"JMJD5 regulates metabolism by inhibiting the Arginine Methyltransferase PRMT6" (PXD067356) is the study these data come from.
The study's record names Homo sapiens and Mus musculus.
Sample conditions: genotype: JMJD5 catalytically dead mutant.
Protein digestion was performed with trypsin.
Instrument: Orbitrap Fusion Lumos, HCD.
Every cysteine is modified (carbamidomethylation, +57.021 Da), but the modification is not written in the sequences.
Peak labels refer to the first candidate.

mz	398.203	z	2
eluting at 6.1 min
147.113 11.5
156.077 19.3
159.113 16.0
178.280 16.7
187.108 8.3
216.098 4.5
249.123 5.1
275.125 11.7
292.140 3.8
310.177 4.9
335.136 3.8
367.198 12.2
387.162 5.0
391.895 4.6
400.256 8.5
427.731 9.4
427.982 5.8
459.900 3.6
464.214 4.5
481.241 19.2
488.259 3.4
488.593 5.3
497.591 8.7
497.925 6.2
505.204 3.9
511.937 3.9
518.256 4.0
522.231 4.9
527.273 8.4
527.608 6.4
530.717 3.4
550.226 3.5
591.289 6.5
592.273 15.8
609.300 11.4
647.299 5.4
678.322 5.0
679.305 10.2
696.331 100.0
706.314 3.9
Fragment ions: y6 = 696.331, y4 = 481.241, a2 = 159.113, y5-NH3 = 592.273, y3 = 367.198, y1 = 147.113, y5 = 609.300, y6-NH3 = 679.305, b2 = 187.108, y6-H2O = 678.322, internal-SQNG = 387.162, y2 = 310.177, y4-NH3 = 464.214, internal-SQ = 216.098, internal-NGY = 335.136
First choice: VSQNGYK 99%
Mods: none; Chemical formula: C34H54N10O12; Precursor neutral mass: 794.391 Da